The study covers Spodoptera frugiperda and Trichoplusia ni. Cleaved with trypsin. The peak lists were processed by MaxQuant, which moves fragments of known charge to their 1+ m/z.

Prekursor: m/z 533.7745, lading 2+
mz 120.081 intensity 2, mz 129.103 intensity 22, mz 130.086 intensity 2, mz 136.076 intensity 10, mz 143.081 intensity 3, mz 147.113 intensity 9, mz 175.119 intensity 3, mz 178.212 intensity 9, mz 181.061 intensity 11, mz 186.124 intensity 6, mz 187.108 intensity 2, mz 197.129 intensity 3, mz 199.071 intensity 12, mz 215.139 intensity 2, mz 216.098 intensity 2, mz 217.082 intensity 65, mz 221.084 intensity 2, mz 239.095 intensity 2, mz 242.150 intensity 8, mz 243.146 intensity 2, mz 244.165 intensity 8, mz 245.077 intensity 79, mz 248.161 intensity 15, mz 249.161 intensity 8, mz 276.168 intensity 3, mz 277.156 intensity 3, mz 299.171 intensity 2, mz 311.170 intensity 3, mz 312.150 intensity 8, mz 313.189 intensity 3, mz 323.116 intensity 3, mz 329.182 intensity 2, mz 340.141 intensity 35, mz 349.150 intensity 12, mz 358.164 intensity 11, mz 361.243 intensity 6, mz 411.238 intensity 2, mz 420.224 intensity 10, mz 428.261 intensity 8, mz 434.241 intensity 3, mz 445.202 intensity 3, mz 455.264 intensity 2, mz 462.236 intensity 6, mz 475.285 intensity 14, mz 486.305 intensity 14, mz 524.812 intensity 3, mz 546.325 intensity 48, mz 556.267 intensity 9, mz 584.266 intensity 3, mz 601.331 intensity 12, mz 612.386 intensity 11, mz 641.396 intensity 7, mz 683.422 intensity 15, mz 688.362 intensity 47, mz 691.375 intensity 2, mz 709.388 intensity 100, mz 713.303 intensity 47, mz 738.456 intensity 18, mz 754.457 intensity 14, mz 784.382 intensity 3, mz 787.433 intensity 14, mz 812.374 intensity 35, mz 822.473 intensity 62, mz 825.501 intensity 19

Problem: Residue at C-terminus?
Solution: Lysine, i.e. K.

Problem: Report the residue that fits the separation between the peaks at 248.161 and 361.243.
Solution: The difference is 113.082, which corresponds to leucine or isoleucine (L/I), residue mass 113.084.

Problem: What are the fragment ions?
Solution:
y1 +K 147.113
y2 +T 248.161
y3 +L 361.243
y4 +N 475.285
y5 +A 546.325
y6 +Y 709.388
y7 +L 822.473
b2 +DE 245.077
b3 +L 358.164
y1-H2O 129.103
y1-NH3 130.086
y6-H2O 691.375
a2 217.082
int LT-H2O 197.129
int LT 215.139
int LY-CO 249.161
int LY 277.156
int ANL 299.171
int NLT-H2O 311.170
int NLT 329.182
int YAN 349.150
int LYAN 462.236
imm. Y 136.076

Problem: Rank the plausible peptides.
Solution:
1. DELYANLTK (prob. 99%)